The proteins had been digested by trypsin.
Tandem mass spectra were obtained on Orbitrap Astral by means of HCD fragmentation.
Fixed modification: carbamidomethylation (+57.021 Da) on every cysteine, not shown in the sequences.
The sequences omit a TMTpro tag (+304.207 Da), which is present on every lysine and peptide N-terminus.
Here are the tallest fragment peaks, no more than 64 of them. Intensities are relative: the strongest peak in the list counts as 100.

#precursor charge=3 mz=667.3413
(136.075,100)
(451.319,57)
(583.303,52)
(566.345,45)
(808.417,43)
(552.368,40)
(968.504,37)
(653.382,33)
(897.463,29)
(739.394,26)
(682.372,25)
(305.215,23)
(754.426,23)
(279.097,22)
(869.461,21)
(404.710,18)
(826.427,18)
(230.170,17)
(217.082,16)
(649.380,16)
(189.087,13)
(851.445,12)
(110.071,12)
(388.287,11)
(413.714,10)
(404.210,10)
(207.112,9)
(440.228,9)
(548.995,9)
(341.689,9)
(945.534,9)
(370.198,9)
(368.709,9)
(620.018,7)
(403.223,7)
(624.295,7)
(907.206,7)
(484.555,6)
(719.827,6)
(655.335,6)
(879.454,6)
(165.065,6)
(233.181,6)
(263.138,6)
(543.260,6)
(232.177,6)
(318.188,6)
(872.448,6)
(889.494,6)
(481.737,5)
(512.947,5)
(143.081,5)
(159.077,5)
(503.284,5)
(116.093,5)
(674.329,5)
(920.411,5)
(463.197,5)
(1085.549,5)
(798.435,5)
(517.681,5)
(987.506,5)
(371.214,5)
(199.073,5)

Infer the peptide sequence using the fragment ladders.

A neutral mass of 1999.002 Da follows from the precursor at m/z 667.3413 with charge 3+.

We read the y series from the C-terminus, starting from water plus a proton (19.018):
y1 451.319: +432.301 = K(+304.21)
y2 566.345: +115.026 = D
y3 653.382: +87.037 = S
y4 754.426: +101.044 = T
y5 869.461: +115.035 = D
Last y ion to whole peptide (MH+): 1130.55 = a stretch of undetermined residues

With a proton (1.007) as the starting point, the b ladder from the N-terminus reads:
b2 583.303: +582.296 = perhaps D + Y, or M + M(+15.99), after taking off the terminal +304.21 (order unknown)
b3 682.372: +99.069 = V
b4 739.394: +57.022 = G
b5 826.427: +87.033 = S
b6 897.463: +71.036 = A
b7 968.504: +71.041 = A

Given the precursor mass, the b ion at 968.504 and the y ion at 869.461 break bonds that are 163.05 apart: Y

These singly charged ions give only part of the sequence: <582.296>VGSAAYDTSDK.

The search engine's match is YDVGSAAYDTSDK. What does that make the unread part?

582.296: (tmtpro)-YD, 582.297 by calculation
Total: 1999.003 Da calculated, 1999.002 Da from the precursor.

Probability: 0.99
Annotation: 136.08 imm(Y), 451.32 y1, 583.30 b2, 566.35 y2, 808.42 b5-18, 968.50 b7, 653.38 y3, 897.46 b6, 739.39 b4, 682.37 b3, 305.22 cleaved tag, 754.43 y4, 279.10 internal-YD, 869.46 y5, 826.43 b5, 217.08 internal-DT, 189.09 internal-TS, 851.45 y5-18, 368.71 y4-18^2+, 879.45 b6-18, 318.19 y3-18^2+, 143.08 internal-AA, 159.08 internal-SA, 1085.55 y7-18, 798.44 a5, 199.07 internal-DT-18